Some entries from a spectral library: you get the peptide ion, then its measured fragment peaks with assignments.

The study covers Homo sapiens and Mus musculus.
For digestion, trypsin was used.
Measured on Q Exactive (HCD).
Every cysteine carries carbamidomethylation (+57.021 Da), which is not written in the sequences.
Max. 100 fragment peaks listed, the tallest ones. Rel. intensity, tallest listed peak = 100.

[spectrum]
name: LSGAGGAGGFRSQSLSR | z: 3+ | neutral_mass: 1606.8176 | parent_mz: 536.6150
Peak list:
120.081 | 12.93 immonium F / 125.071 | 5.88 / 129.066 | 7.21 GA internal / 129.103 | 38.77
130.065 | 4.59 / 130.087 | 11.29 / 131.118 | 4.60 / 136.076 | 23.61
143.118 | 14.29 / 147.113 | 17.00 / 153.103 | 7.51 / 155.118 | 6.15
157.061 | 5.22 / 158.093 | 5.77 y(1)-NH3 / 166.052 | 4.59 / 166.098 | 4.63
171.113 | 8.35 / 173.129 | 27.25 a(2) / 175.119 | 40.14 y(1) / 183.077 | 8.00
183.113 | 7.64 b(2)-H2O / 185.093 | 4.49 / 197.129 | 5.59 / 200.103 | 21.55
201.124 | 18.68 b(2) / 229.101 | 5.26 / 239.115 | 8.23 / 240.135 | 13.64 b(3)-H2O
258.145 | 8.93 b(3) / 262.151 | 13.79 y(2) / 275.171 | 8.24 / 296.628 | 4.93
345.151 | 5.66 / 389.250 | 6.27 / 391.704 | 7.28 / 396.675 | 6.33
404.187 | 5.96 / 427.195 | 4.81 / 437.174 | 5.94 / 444.219 | 11.76
448.247 | 4.83 / 455.187 | 13.00 / 492.249 | 6.56 / 502.330 | 5.75
506.247 | 6.56 / 509.764 | 20.42 / 512.277 | 9.69 / 517.275 | 12.85
526.282 | 10.89 / 526.783 | 14.98 / 528.251 | 5.28 / 529.247 | 4.92
531.255 | 11.44 / 538.259 | 17.68 / 546.246 | 4.80 / 547.794 | 12.50 y(10)++
564.250 | 8.47 / 564.792 | 4.75 / 574.231 | 12.76 / 576.308 | 8.49
578.293 | 5.57 / 583.305 | 4.90 y(11)++ / 584.818 | 4.89 / 592.246 | 17.75
611.820 | 14.11 y(12)++ / 631.816 | 5.52 y(13)-NH3++ / 632.299 | 12.35 / 640.330 | 55.22 y(13)++
645.340 | 5.18 / 646.323 | 9.28 / 648.334 | 7.16 / 662.367 | 16.05
663.360 | 4.47 / 672.336 | 4.69 / 675.847 | 21.62 y(14)++ / 686.333 | 5.41
695.849 | 6.79 y(15)-NH3++ / 704.359 | 100.00 y(15)++ / 712.376 | 4.48 / 736.859 | 9.09
737.355 | 10.31 / 738.870 | 8.51 y(16)-H2O++ / 739.370 | 13.81 y(16)-H2O++ isotope / 744.368 | 4.78
747.875 | 95.17 y(16)++ / 752.861 | 8.59 / 756.397 | 8.56 / 757.347 | 6.71
760.359 | 12.21 / 773.397 | 5.80 / 774.380 | 6.25 / 775.373 | 5.84 b(10)
777.381 | 9.73 / 790.425 | 28.64 / 827.407 | 6.11 / 873.441 | 21.96
888.417 | 5.69 / 905.443 | 9.92 / 921.465 | 15.54 / 1018.519 | 17.15
Confidence: almost certain

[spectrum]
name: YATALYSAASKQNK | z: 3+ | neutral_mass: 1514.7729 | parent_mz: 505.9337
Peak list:
107.061 | 4.01 / 110.072 | 17.98 / 111.056 | 4.88 / 115.087 | 3.90
116.071 | 4.32 / 119.049 | 5.33 / 120.081 | 13.46 / 123.055 | 3.52
125.071 | 7.37 / 127.087 | 6.05 / 129.066 | 3.45 / 129.103 | 50.83 y(1)-H2O
130.086 | 14.56 y(1)-NH3 / 131.118 | 6.74 / 136.076 | 100.00 immonium Y / 136.086 | 5.14
141.102 | 5.03 / 143.081 | 3.18 / 145.097 | 6.30 / 147.113 | 17.30 y(1)
148.087 | 3.42 / 155.082 | 7.75 / 157.134 | 3.88 / 158.093 | 3.71
169.097 | 6.43 / 171.077 | 3.58 / 171.113 | 3.76 / 173.092 | 13.53
173.129 | 4.88 / 175.119 | 24.28 / 181.097 | 2.02 / 183.113 | 10.30
183.149 | 2.01 / 185.129 | 2.89 / 185.165 | 2.11 / 186.124 | 4.68
189.087 | 3.82 / 195.076 | 7.35 / 197.129 | 3.79 / 201.123 | 3.67
207.113 | 26.22 a(2) / 212.103 | 18.48 / 213.087 | 3.10 / 215.139 | 2.11
216.134 | 2.01 / 225.098 | 4.14 / 225.123 | 3.68 / 226.118 | 10.66
233.128 | 7.00 / 235.107 | 10.58 b(2) / 240.133 | 1.99 / 242.150 | 6.55
244.129 | 4.83 y(2)-NH3 / 249.159 | 6.03 / 261.156 | 4.62 y(2) / 266.114 | 10.84
272.173 | 3.42 / 283.141 | 7.84 / 286.177 | 4.46 TAL internal / 364.719 | 6.90
371.200 | 4.24 / 372.189 | 4.01 y(3)-NH3 / 417.226 | 4.16 y(8)++ / 441.221 | 3.98
453.755 | 4.86 / 467.755 | 7.33 / 475.285 | 4.11 / 487.246 | 2.00
488.763 | 7.82 / 489.254 | 5.39 / 496.762 | 4.54 / 498.262 | 3.70
498.762 | 9.44 y(9)++ / 529.346 | 2.06 / 547.287 | 3.55 / 555.308 | 5.99 y(10)++
555.802 | 4.53 / 577.298 | 3.52 / 590.820 | 5.24 y(11)++ / 604.345 | 6.09 y(5)
627.339 | 4.17 / 641.339 | 5.14 y(12)++ / 646.318 | 3.90 / 653.321 | 3.70
675.387 | 6.62 y(6) / 677.359 | 3.78 / 707.371 | 9.27 / 718.366 | 2.00
728.434 | 28.93 / 746.413 | 5.46 y(7) / 748.350 | 6.39 / 754.468 | 2.44
771.373 | 9.76 / 793.419 | 4.05 / 799.460 | 4.14 / 833.447 | 12.74 y(8)
835.425 | 2.00 / 996.511 | 10.34 y(9) / 1001.509 | 4.10 / 1002.497 | 4.14
Confidence: almost certain

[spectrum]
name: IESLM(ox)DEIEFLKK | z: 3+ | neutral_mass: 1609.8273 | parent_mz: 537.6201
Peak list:
120.081 | 81.51 immonium F / 129.103 | 80.68 y(1)-H2O / 130.087 | 19.58 y(1)-NH3 / 136.076 | 39.96
143.118 | 9.99 / 147.113 | 31.48 y(1) / 157.134 | 7.53 / 169.134 | 10.76
171.077 | 5.58 / 173.129 | 50.03 / 175.119 | 42.36 / 180.102 | 5.43
181.061 | 21.52 / 183.114 | 6.03 / 183.149 | 5.74 / 187.108 | 8.05
189.087 | 7.76 / 197.129 | 14.28 / 199.071 | 19.93 / 199.181 | 7.51
201.124 | 44.00 / 204.134 | 6.29 / 215.139 | 71.05 a(2) / 216.098 | 87.16
217.082 | 12.64 / 217.135 | 16.38 / 229.117 | 16.23 / 233.165 | 7.19
242.187 | 11.97 / 243.134 | 41.72 b(2) / 245.076 | 6.94 / 245.129 | 11.11
245.165 | 13.21 / 246.155 | 6.27 / 251.103 | 5.84 / 257.198 | 5.83 y(2)-H2O
263.070 | 12.15 / 275.208 | 28.47 y(2) / 277.118 | 6.55 / 284.161 | 8.03
288.203 | 9.61 / 300.156 | 6.06 / 307.129 | 7.69 / 312.156 | 17.75 b(3)-H2O
322.189 | 8.38 / 329.181 | 9.68 / 330.167 | 7.73 b(3) / 345.197 | 19.59
377.197 | 13.05 / 388.187 | 6.52 / 388.294 | 12.74 y(3) / 390.204 | 10.29 IEF internal
392.112 | 8.45 M(ox)DE internal / 416.215 | 11.10 / 435.273 | 18.34 / 459.187 | 6.39
463.185 | 5.52 SLM(ox)D internal / 466.742 | 7.33 / 486.290 | 6.21 / 490.281 | 26.06
530.280 | 9.88 / 535.362 | 21.92 y(4) / 548.357 | 15.40 / 552.803 | 9.76 y(9)-CH4SO++
558.282 | 20.17 / 574.215 | 7.42 / 584.801 | 22.56 y(9)++ / 605.308 | 47.21
609.844 | 5.63 / 619.394 | 42.59 / 629.400 | 12.76 / 641.341 | 9.03 y(10)++
643.371 | 10.80 / 646.398 | 7.11 y(5)-H2O / 652.859 | 13.62 y(11)-CH4SO++ / 664.403 | 34.21 y(5)
671.368 | 15.00 / 676.346 | 28.80 y(11)-NH3++ / 684.859 | 14.17 y(11)++ / 705.307 | 5.76 b(6)
708.372 | 8.36 / 731.369 | 5.52 / 740.373 | 9.58 y(12)-H2O++ / 740.875 | 9.65 y(12)-H2O++ isotope
742.489 | 7.97 / 743.442 | 7.61 / 748.437 | 59.95 / 777.486 | 23.33 y(6)
784.418 | 5.93 / 785.410 | 31.90 / 787.392 | 12.52 / 788.408 | 6.36
823.415 | 10.59 / 861.520 | 100.00 / 906.530 | 12.73 y(7) / 911.428 | 6.54
972.560 | 8.33 / 1021.558 | 28.56 y(8) / 1104.597 | 12.36 y(9)-CH4SO / 1168.593 | 15.30 y(9)
Confidence: almost certain

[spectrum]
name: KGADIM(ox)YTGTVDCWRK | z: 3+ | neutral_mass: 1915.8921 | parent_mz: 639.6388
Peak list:
133.043 | 12.98 immonium C(cam) / 136.076 | 81.98 immonium Y / 147.113 | 33.67 y(1) / 159.077 | 12.78 TG internal
159.092 | 14.37 immonium W / 173.129 | 39.89 TV-CO internal / 175.120 | 37.08 / 183.113 | 10.91 TV-H2O internal
185.165 | 45.41 / 201.088 | 10.14 / 201.124 | 21.81 TV internal / 213.160 | 21.55
215.139 | 10.05 / 216.099 | 13.50 / 228.135 | 14.93 / 237.124 | 10.66
240.135 | 9.72 b(3)-NH3 / 244.093 | 9.97 GAD internal / 247.109 | 9.03 / 275.081 | 12.07
316.658 | 20.37 b(6)++ / 325.165 | 33.89 y(4)++ / 329.182 | 12.17 / 355.163 | 8.95 b(4)-NH3
369.225 | 12.85 / 372.187 | 15.76 b(4) / 382.680 | 14.86 y(5)++ / 432.213 | 17.09 y(6)++
440.207 | 12.62 b(8)-NH3++ / 448.715 | 16.70 b(8)++ / 461.271 | 13.64 / 466.241 | 9.08
482.738 | 12.52 y(7)++ / 485.275 | 34.59 b(5) / 489.293 | 13.68 y(3) / 511.249 | 15.84 y(8)++
516.743 | 9.25 / 561.771 | 12.67 y(9)++ / 568.314 | 18.73 b(6)-CH4SO / 580.276 | 14.21
594.800 | 10.69 / 604.311 | 10.88 a(6) / 612.293 | 13.33 / 612.636 | 17.04
618.312 | 31.54 / 620.289 | 9.74 / 621.325 | 17.97 / 622.297 | 18.23
628.303 | 19.91 / 630.313 | 10.18 / 632.308 | 60.01 b(6) / 633.636 | 11.61 precursor-H2O+++
633.969 | 23.02 precursor-NH3+++ / 636.258 | 12.32 / 641.331 | 30.64 / 643.306 | 9.35 y(10)++
649.325 | 50.49 y(4) / 673.363 | 9.01 / 675.398 | 10.13 / 698.366 | 10.81
717.365 | 11.87 / 731.375 | 15.09 b(7)-CH4SO / 738.325 | 10.66 / 746.372 | 11.36
746.882 | 13.31 / 764.352 | 100.00 y(5) / 767.374 | 10.98 / 774.402 | 14.16
790.434 | 20.72 / 794.370 | 22.06 / 794.908 | 50.93 / 795.395 | 63.67
796.384 | 18.29 / 830.438 | 8.91 / 832.424 | 10.21 b(8)-CH4SO / 833.401 | 24.46
850.416 | 10.22 / 862.898 | 18.42 / 863.419 | 56.74 y(6) / 872.454 | 14.98
873.446 | 11.18 / 889.435 | 10.54 / 893.399 | 12.07 / 894.911 | 13.29 y(15)++
895.410 | 19.24 y(15)++ isotope / 922.429 | 13.89 / 946.473 | 9.48 / 950.461 | 25.37
953.437 | 12.45 b(9) / 964.472 | 24.01 y(7) / 990.477 | 10.06 / 1004.474 | 10.74 y(8)-NH3
1017.503 | 10.34 / 1021.489 | 71.97 y(8) / 1036.474 | 14.81 b(10)-H2O / 1047.488 | 11.04
1054.499 | 13.53 b(10) / 1064.506 | 45.00 / 1122.541 | 27.49 y(9) / 1285.593 | 15.95 y(10)
Confidence: almost certain